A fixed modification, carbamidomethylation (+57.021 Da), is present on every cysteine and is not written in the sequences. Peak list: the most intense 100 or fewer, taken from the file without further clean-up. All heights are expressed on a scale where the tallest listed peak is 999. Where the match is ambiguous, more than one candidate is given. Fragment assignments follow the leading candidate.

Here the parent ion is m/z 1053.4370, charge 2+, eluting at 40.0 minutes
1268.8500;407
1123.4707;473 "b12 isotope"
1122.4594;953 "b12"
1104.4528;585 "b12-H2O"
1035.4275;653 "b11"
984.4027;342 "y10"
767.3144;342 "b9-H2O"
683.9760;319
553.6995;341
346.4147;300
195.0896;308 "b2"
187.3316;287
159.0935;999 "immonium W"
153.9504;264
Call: HGSGSGQSSSYSPYGSGSGWSS
Reliability: tentative, 60%
Alternative assignments: n/a

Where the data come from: Taxon: Homo sapiens. Recorded for this sample: material: epidermal skin (pooled from donors); extract: ProteaseMAX surfactant; time: 16 h trypsin digestion; digestion temperature: 37 °C. Digestion: trypsin. The peptides were measured on Q Exactive.